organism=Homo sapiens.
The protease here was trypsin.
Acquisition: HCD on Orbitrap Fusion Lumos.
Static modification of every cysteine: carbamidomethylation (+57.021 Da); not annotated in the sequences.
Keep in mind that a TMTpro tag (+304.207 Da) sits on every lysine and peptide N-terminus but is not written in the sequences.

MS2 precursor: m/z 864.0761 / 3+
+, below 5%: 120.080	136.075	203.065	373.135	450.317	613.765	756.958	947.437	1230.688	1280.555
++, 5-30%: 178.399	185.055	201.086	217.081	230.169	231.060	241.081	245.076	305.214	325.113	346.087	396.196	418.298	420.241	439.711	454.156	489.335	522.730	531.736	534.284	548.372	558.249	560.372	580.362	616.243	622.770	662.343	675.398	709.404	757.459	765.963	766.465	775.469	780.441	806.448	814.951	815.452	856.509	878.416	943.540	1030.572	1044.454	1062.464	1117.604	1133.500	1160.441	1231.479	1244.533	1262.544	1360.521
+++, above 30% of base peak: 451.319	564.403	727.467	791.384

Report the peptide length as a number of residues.
It has 17 residues.

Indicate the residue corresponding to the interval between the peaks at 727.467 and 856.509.
The gap amounts to 129.042; the matching residue is glutamate (E) at residue mass 129.043.

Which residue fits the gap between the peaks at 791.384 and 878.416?
Here the gap is 87.032, a match for serine (S) with its residue mass of 87.032.

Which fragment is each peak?
451.319 = y1 +K | 564.403 = y2 +I | 727.467 = y3 +Y | 856.509 = y4 +E | 943.540 = y5 +S | 1030.572 = y6 +S | 1117.604 = y7 +S | 1230.688 = y8 +L | 420.241 = b1 +D | 534.284 = b2 +N | 662.343 = b3 +Q | 791.384 = b4 +E | 878.416 = b5 +S | 1160.441 = b7 +S[+79.9663]D | 1231.479 = b8 +A | 1360.521 = b9 +E | 947.437 = b6-H3PO4 | 1062.464 = b7-H3PO4 | 1133.500 = b8-H3PO4 | 1262.544 = b9-H3PO4 | 201.086 = int AE | 217.081 = int ES | 136.075 = imm. Y | 305.214 = tag ion

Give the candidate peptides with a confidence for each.
DNQESS[+79.9663]DAELSSSEYIK
Posterior probability: 0.98

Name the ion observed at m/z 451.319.
The peak at m/z 451.319 comes from y1, that is, the last residue (K), charge 1+.

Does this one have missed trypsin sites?
There are none.